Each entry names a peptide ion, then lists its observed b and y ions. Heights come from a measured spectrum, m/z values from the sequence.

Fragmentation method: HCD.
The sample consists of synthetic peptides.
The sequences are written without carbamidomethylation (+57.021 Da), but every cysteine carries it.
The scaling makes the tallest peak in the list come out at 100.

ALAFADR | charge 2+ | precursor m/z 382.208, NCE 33
175.119 100 y1
185.128 20 b2
256.166 3 b3
290.146 4 y2
290.148 4 y5++
361.183 13 y3
508.251 20 y4
579.289 68 y5
692.373 2 y6

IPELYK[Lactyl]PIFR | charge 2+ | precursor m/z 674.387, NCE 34
175.119 25 y1
211.144 21 b2
322.187 5 y2
340.187 62 b3
366.724 3 y5++
435.271 2 y3
448.255 4 y6++
453.271 7 b4
504.797 3 y7++
532.324 92 y4
616.334 2 b5
617.845 39 y9++
732.440 56 y5
895.504 100 y6
1008.588 96 y7
1137.630 79 y8
1234.683 32 y9

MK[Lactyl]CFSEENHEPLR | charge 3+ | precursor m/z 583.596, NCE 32
175.119 43 y1
288.203 7 y2
326.182 23 y5++
332.164 70 b2
363.651 1 b5++
383.204 16 y6++
385.256 100 y3
447.725 6 y7++
512.246 10 y8++
514.298 50 y4
555.762 42 y9++
629.297 47 y10++
651.357 29 y5
709.312 1 y11++
731.292 1 b11++
765.400 22 y6
787.834 1 b12++
894.443 15 y7
1023.485 6 y8
1110.517 4 y9

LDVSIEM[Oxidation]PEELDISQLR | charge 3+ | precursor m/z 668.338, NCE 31
175.119 51 y1
229.118 100 b2
288.203 17 y2
308.692 3 y5++
328.187 25 b3
415.219 14 b4
416.262 31 y3
503.294 67 y4
528.303 26 b5
600.317 10 y10++
616.378 60 y5
657.345 9 b6
731.405 33 y6
804.381 8 b7
844.489 23 y7
901.434 2 b8
973.531 22 y8
1030.476 6 b9
1102.574 3 y9
1199.627 37 y10

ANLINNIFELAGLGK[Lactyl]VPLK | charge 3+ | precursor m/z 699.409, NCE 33
147.113 17 y1
186.087 34 b2
260.197 9 y2
299.171 28 b3
357.250 100 y3
412.255 9 b4
413.773 4 y7++
456.318 18 y4
526.298 5 b5
640.341 10 b6
656.434 12 y5
713.456 86 y6
753.425 18 b7
826.540 15 y7
883.561 61 y8
900.494 5 b8
954.598 27 y9
1029.536 19 b9
1067.682 7 y10
1142.620 2 b10
1196.725 5 y11
1343.793 4 y12

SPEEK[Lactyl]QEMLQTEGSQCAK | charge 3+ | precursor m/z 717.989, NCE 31
147.113 49 y1
185.092 17 b2
218.150 15 y2
314.135 24 b3
322.150 11 b5++
386.180 7 b6++
440.695 4 y8++
450.701 19 b7++
504.724 18 y9++
506.239 5 y4
572.763 3 b9++
626.787 11 y11++
636.792 4 b10++
643.293 17 b5
650.293 25 y6
771.352 26 b6
780.348 16 b13++
900.395 100 b7
984.438 2 y16++
1031.435 51 b8
1032.964 6 y17++
1121.526 1 y10
1144.519 24 b9
1272.578 8 b10

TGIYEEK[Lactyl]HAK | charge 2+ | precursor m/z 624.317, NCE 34
147.113 6 y1
159.076 15 b2
218.150 9 y2
272.160 19 b3
342.687 1 y5++
355.209 26 y3
407.209 1 y6++
435.224 2 b4
488.740 18 y7++
545.282 6 y8++
551.264 1 b9++
555.325 16 y4
564.266 1 b5
573.793 4 y9++
684.367 27 y5
693.309 1 b6
813.410 50 y6
893.425 1 b7
976.473 100 y7
1030.484 2 b8
1089.557 7 y8
1101.521 1 b9
1146.579 5 y9

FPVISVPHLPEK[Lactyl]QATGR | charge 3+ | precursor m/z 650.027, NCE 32
175.119 11 y1
232.140 4 y2
245.128 36 b2
333.188 2 y3
344.197 19 b3
404.225 8 y4
439.250 16 b8++
457.281 4 b4
479.751 30 y8++
495.792 1 b9++
532.284 5 y5
536.293 14 y9++
544.313 5 b5
544.319 5 b10++
604.823 2 y10++
643.381 9 b6
653.349 48 y11++
702.883 11 y12++
732.400 12 y6
740.434 2 b7
746.399 14 y13++
802.941 30 y14++
852.476 14 y15++
861.442 10 y7
877.493 7 b8
901.002 4 y16++
958.495 100 y8
990.577 1 b9
1071.579 13 y9
1208.638 4 y10
1305.691 18 y11
1404.759 1 y12
1491.791 2 y13

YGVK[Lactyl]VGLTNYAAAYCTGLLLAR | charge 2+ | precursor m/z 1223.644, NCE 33
175.119 44 y1
221.092 33 b2
246.156 21 y2
320.160 32 b3
359.240 23 y3
472.324 23 y4
520.277 100 b4
585.408 5 y5
619.345 18 b5
642.430 26 y6
676.366 12 b6
743.477 22 y7
789.451 5 b7
1167.604 5 b10
1827.942 39 y17